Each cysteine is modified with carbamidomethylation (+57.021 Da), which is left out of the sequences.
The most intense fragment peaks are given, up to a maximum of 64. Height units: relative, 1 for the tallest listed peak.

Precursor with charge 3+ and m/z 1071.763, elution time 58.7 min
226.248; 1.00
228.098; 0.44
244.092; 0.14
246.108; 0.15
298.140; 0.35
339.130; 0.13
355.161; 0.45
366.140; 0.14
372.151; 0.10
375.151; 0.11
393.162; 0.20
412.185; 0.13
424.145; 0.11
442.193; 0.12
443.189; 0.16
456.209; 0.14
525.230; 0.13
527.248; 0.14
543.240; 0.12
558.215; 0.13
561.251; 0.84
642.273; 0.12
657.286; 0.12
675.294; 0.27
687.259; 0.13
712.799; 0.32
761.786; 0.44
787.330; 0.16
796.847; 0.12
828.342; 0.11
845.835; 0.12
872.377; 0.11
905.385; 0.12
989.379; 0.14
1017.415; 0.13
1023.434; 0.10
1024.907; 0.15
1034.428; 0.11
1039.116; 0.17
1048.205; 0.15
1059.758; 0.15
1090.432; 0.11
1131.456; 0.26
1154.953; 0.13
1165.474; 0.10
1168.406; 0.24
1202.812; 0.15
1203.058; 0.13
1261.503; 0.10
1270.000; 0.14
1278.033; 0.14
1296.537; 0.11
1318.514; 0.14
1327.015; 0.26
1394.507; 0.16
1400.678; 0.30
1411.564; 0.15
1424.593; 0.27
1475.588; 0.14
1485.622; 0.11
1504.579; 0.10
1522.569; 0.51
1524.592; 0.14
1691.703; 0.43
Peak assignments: {"393.16": "y4", "561.25": "y6 +PA", "675.29": "y7 +N", "905.39": "y9 +TE", "1034.43": "y10 +E", "1165.47": "y11 +M", "1691.70": "y17", "244.09": "b3 +GGE", "372.15": "b4 +Q", "443.19": "b5 +A", "558.22": "b6 +D", "687.26": "b7 +E", "872.38": "b9 +GK", "1168.41": "b11 +S(+79.97)E", "1394.51": "b13 +PE", "1522.57": "b14 +Q", "761.79": "b14 2+", "845.84": "b16 2+ +PA", "989.38": "b19 2+ +SAE", "1024.91": "b20 2+ +A", "1090.43": "b21 2+ +M", "1154.95": "b22 2+ +E", "1270.00": "b24 2+ +TE", "1327.02": "b25 2+ +N", "1475.59": "b28 2+ +PAE", "246.11": "y3-H2O", "375.15": "y4-H2O", "543.24": "y6-H2O", "657.29": "y7-H2O", "1017.42": "y10-NH3", "1296.54": "b13-H3PO4", "1424.59": "b14-H3PO4", "1504.58": "b14-H2O", "712.80": "b14-H3PO4 2+", "796.85": "b16-H3PO4 2+", "1278.03": "b25-H3PO4 2+", "1318.51": "b25-NH3 2+", "1039.12": "parent-H3PO4 3+", "298.14": "PAE internal", "355.16": "PEQ internal", "412.19": "ENPA internal", "442.19": "TENP internal", "456.21": "PASAE internal", "527.25": "PASAEA internal"}
Hits:
1) GGEQADEGKS(+79.97)EPEQPASAEAMETENPAEGST [high]
Calculated monoisotopic mass: 3212.2613 Da | Share of listed intensity explained: 68% | Bonds covered: 18 of 30 | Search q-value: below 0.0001

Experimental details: Material from Arabidopsis thaliana was analysed. Digestion enzyme: trypsin. Spectra were acquired by HCD fragmentation; the instrument was Q Exactive.